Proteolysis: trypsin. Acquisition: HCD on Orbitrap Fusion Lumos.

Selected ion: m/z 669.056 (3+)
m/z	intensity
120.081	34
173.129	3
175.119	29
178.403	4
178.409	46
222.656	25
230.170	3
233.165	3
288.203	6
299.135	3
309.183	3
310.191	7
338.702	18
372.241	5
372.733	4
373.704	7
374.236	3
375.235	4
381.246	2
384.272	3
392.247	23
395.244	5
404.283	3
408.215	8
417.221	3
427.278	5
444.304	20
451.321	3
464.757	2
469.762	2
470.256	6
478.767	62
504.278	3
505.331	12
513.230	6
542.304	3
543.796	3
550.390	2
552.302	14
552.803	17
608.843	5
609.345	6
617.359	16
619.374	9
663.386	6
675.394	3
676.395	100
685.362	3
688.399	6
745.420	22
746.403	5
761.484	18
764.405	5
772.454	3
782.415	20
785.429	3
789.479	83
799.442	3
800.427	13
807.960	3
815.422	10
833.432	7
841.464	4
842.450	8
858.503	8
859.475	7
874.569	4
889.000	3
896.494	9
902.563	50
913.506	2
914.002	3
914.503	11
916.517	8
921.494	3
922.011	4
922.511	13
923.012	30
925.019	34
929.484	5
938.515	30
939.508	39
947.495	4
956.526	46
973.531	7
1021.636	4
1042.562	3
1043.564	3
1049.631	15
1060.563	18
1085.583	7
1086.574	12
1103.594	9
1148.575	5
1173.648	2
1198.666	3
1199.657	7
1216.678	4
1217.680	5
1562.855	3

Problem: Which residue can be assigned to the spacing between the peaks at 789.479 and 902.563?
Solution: Measured gap 113.084 versus residue mass 113.084: a match to leucine or isoleucine (L/I).

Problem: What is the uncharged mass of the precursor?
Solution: Subtract 1.00728 from the m/z and multiply the result by 3: 2004.146 Da.

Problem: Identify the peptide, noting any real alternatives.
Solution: [TMTpro]-SINGILFPGGSVDLRR, probability 98%

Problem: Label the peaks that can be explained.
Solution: imm F (120.081), y1 (175.119), y3^2 (222.656), int PGGS (299.135), b1 (392.247), y3-NH3 (427.278), y3 (444.304), y9-H2O^2 (469.762), y9-NH3^2 (470.256), y9^2 (478.767), b2 (505.331), int PGGSVD (513.230), y4-NH3 (542.304), y10^2 (552.302), y10^2 13C (552.803), y11^2 (608.843), y11^2 13C (609.345), b3 (619.374), p-NH3^3 (663.386), b4 (676.395), a5 (761.484), b5-NH3 (772.454), y7-NH3 (785.429), b5 (789.479), y8-H2O (841.464), y8-NH3 (842.450), y8 (859.475), a6 (874.569), b6 (902.563), y9-H2O (938.515), y9-NH3 (939.508), y9 (956.526), a7 (1021.636), b7 (1049.631), y10-H2O (1085.583), y10-NH3 (1086.574), y10 (1103.594), y11-H2O (1198.666), y11-NH3 (1199.657), y11 (1216.678), y11 13C (1217.680)

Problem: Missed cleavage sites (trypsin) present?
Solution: Missed cleavage count: 1; located after R15.

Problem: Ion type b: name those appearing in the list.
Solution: b1, b2, b3, b4, b5, b6 and b7.

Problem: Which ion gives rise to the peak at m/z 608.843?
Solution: m/z 608.843 is due to y11^2, that is, the last 11 residues (LFPGGSVDLRR), charge 2+.